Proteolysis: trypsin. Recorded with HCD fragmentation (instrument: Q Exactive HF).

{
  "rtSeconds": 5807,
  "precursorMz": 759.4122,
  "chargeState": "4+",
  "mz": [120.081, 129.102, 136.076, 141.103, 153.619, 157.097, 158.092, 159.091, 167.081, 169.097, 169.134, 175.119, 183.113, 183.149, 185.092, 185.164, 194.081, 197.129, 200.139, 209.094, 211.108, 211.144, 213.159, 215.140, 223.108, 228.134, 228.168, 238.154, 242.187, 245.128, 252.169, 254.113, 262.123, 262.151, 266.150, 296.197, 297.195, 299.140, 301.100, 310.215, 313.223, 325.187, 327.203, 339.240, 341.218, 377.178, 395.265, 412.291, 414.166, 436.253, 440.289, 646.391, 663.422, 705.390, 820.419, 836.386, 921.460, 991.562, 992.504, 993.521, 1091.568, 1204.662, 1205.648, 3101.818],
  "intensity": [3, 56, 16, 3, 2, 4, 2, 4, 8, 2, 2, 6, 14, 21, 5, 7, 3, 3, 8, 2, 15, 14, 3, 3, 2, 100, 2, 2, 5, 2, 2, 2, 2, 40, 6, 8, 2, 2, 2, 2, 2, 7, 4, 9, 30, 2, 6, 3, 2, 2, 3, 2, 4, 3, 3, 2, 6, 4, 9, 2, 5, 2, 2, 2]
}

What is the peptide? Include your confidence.
LNLVPLKPLNPSSYYMIVATDSLKDSR
ID confidence: high, 99%
Next best: none close

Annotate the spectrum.
175.119 [y1] | 262.151 [y2] | 377.178 [y3] | 169.097 [y4^3] | 705.390 [y6] | 820.419 [y7] | 921.460 [y8] | 992.504 [y9] | 1091.568 [y10] | 1204.662 [y11] | 228.134 [b2] | 341.218 [b3] | 440.289 [b4] | 158.092 [y1-NH3] | 245.128 [y2-NH3] | 211.108 [b2-NH3] | 200.139 [a2] | 313.223 [a3] | 412.291 [a4] | 157.097 [int. PS-CO] | 167.081 [int. PS-H2O] | 169.134 [int. VP-CO] | 183.149 [int. PL-CO] | 185.092 [int. PS] | 185.164 [int. LV-CO] | 197.129 [int. VP] | 211.144 [int. PL] | 213.159 [int. LV] | 242.187 [int. LK] | 310.215 [int. LVP] | 325.187 [int. PLN] | 327.203 [int. NLV] | 339.240 [int. PLK] | 414.166 [int. SYY] | 663.422 [int. PLKPLN] | 136.076 [imm Y]

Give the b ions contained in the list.
b2, b3 and b4.

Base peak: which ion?
You are looking at b2 at m/z 228.134, which corresponds to the first 2 residues (LN), charge 1+.

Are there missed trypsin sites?
1, C-terminal to K24.